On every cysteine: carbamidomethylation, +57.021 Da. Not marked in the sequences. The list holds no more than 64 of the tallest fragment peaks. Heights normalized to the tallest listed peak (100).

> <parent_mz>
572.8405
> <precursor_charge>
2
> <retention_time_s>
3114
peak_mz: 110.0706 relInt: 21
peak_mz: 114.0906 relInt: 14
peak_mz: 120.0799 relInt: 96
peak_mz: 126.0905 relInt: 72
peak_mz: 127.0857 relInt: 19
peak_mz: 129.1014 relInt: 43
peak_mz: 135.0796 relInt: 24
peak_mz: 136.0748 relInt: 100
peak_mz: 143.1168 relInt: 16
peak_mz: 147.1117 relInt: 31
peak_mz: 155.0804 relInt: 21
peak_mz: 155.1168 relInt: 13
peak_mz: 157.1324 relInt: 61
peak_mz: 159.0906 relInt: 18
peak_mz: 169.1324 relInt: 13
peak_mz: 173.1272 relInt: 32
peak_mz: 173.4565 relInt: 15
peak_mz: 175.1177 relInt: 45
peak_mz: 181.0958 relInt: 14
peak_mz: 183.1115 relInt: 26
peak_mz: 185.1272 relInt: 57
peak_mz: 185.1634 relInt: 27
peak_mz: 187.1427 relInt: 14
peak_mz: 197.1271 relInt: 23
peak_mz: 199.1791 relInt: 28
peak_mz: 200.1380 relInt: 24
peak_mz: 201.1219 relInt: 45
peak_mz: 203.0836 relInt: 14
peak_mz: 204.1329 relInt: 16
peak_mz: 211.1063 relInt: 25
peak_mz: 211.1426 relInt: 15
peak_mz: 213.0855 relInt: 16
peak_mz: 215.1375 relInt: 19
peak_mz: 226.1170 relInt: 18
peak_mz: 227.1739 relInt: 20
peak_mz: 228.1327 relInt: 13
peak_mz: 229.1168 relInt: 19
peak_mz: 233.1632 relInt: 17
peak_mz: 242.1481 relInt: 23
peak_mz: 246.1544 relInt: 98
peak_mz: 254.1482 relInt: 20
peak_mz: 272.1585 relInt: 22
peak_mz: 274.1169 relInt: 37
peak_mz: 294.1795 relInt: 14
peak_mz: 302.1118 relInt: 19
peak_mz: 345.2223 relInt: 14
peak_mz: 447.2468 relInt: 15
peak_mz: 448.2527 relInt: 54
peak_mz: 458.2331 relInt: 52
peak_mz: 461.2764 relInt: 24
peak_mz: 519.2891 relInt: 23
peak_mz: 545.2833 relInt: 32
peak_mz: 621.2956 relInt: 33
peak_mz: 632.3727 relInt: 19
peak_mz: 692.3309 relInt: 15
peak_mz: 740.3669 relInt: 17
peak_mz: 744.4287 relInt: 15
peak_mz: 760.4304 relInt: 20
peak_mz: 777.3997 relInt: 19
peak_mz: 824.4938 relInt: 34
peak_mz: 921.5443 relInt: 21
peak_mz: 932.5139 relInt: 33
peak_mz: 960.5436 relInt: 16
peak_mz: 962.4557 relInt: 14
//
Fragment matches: 147.1117 = y1 +K, 204.1329 = y2 +G, 448.2527 = y4 +PF, 519.2891 = y5 +A, 632.3727 = y6 +L, 760.4304 = y7 +Q, 960.5436 = y9 +SL, 185.1272 = b2 +LA, 272.1585 = b3 +S, 129.1014 = y1-H2O, 254.1482 = b3-H2O, 157.1324 = a2, 120.0799 = immonium F
Best candidate: LASLQLAPFGK 99%
Modified residues: none | Molecular formula: C54H89N13O14 | Monoisotopic mass: 1143.6652 Da | Cleavages seen: 8 of 10 | Measured neutral mass: 1143.666 Da

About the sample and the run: Experimental condition: organism: mouse gut microbiome with Escherichia coli spike-in; material: feces peptides spiked with E. coli peptides; treatment: 13C-labeled E. coli peptide spike-in; dose: 50 atom% 13C. Protease: trypsin. Measured on Orbitrap Fusion (HCD).